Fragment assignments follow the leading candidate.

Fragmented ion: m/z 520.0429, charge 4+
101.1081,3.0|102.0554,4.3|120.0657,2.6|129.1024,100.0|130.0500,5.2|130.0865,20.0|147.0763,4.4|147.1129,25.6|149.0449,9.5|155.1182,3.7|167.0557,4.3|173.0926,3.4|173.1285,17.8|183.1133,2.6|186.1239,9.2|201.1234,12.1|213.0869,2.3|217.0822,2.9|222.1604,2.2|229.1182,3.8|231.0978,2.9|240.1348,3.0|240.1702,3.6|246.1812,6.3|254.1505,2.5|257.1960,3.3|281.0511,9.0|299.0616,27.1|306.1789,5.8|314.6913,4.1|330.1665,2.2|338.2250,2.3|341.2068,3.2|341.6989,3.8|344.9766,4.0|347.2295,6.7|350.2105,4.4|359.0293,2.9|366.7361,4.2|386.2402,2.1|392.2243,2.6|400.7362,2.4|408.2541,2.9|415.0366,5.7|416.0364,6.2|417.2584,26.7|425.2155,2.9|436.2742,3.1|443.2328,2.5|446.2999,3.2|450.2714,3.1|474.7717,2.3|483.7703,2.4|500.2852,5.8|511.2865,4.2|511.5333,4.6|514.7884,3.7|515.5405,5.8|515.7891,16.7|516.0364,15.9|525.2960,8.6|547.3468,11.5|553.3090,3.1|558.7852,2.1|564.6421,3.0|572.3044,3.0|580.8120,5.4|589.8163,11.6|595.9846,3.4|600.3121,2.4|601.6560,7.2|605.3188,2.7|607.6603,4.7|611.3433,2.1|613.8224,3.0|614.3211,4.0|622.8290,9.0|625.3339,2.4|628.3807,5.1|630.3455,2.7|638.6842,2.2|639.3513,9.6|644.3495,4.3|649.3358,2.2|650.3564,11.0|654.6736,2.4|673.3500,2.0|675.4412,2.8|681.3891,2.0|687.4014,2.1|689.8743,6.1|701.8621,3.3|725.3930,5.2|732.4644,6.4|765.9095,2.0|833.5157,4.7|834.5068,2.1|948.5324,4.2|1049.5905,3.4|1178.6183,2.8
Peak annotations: [(147.1129, "y1 +K"), (246.1812, "y2 +V"), (347.2295, "y3 +T"), (446.2999, "y4 +V"), (547.3468, "y5 +T"), (675.4412, "y6 +K"), (338.2250, "y6^2"), (732.4644, "y7 +G"), (366.7361, "y7^2"), (833.5157, "y8 +T"), (417.2584, "y8^2"), (948.5324, "y9 +D"), (474.7717, "y9^2"), (1049.5905, "y10 +T"), (525.2960, "y10^2"), (1178.6183, "y11 +E"), (589.8163, "y11^2"), (639.3513, "y12^2 +V"), (689.8743, "y13^2 +T"), (725.3930, "y14^2 +A"), (564.6421, "y17^3 +GGK"), (607.6603, "y18^3 +E"), (650.3564, "y19^3 +K"), (257.1960, "b2 +KK"), (129.1024, "b2^2"), (386.2402, "b3 +E"), (500.2852, "b5 +GG"), (628.3807, "b6 +K"), (314.6913, "b6^2"), (350.2105, "b7^2 +A"), (400.7362, "b8^2 +T"), (450.2714, "b9^2 +V"), (514.7884, "b10^2 +E"), (622.8290, "b12^2 +TD"), (673.3500, "b13^2 +T"), (701.8621, "b14^2 +G"), (765.9095, "b15^2 +K"), (644.3495, "b19^3"), (130.0865, "y1-NH3"), (408.2541, "y8-H2O^2"), (580.8120, "y11-H2O^2"), (630.3455, "y12-H2O^2"), (240.1702, "b2-NH3"), (611.3433, "b6-NH3"), (306.1789, "b6-NH3^2"), (341.2068, "b7-H2O^2"), (341.6989, "b7-NH3^2"), (392.2243, "b8-NH3^2"), (613.8224, "b12-H2O^2"), (614.3211, "b12-NH3^2"), (101.1081, "a1"), (515.5405, "prec-H2O^4"), (515.7891, "prec-NH3^4"), (173.0926, "int. AT"), (173.1285, "int. TV-CO"), (183.1133, "int. TV-H2O"), (186.1239, "int. GK"), (201.1234, "int. TV"), (213.0869, "int. ET-H2O"), (217.0822, "int. TD"), (229.1182, "int. VE"), (231.0978, "int. ET"), (330.1665, "int. TVE"), (102.0554, "Imm-E"), (516.0364, "prec-NH3^4 iso1")]
Best candidate: KKEGGKATVETDTGKTVTVK (confident)
Modifications: none | Calculated mass: 2076.1426 Da | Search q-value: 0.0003

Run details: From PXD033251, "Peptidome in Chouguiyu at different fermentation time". Source species: Siniperca chuatsi. Sample details: material: fermented fish (Chouguiyu); treatment: spontaneous fermentation; time: 8 days fermentation; extract: peptide extract (0.01 M HCl, ethanol deproteinised). The samples were not digested with a protease. MS instrument: Q Exactive HF | fragmentation: HCD.